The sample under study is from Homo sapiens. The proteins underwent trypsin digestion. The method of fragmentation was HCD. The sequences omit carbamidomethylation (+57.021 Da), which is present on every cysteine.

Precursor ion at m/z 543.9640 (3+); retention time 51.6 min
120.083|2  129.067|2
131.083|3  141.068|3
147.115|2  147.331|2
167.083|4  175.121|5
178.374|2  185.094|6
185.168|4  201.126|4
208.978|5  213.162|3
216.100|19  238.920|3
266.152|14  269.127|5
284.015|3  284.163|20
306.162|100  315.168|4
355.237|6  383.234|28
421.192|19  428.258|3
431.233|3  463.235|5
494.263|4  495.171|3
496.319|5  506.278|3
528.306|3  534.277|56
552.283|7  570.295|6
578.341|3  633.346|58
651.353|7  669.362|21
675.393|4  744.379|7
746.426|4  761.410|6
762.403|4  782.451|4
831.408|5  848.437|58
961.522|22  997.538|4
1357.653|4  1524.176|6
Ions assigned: 175.121 [y1 +R], 306.162 [y2 +M], 421.192 [y3 +D], 534.277 [y4 +I], 633.346 [y5 +V], 761.410 [y6 +Q], 848.437 [y7 +S], 961.522 [y8 +I], 570.295 [b6], 669.362 [b7 +V], 782.451 [b8 +I], 997.538 [b10 +SQ], 744.379 [y6-NH3], 831.408 [y7-NH3], 141.068 [b2-H2O], 269.127 [b3-H2O], 552.283 [b6-H2O], 651.353 [b7-H2O], 131.083 [a2], 167.083 [int PS-H2O], 185.094 [int PS], 185.168 [int VI-CO], 201.126 [int IS], 213.162 [int VI], 216.100 [int SQ], 266.152 [int PSV-H2O], 284.163 [int PSV], 315.168 [int SQV], 383.234 [int PSVV], 496.319 [int PSVVI]
Possible sequences:
1. ASQPSVVISQVIDMR	very strong, 99%
Mods: none
Formula: C69H120N20O23S
Explained intensity: 87%
Protein match: Serine/threonine-protein kinase MRCK alpha (CDC42BPA, Q5VT25)
Residues: 1123-1137
Residues whose order the peaks leave open: A1-V6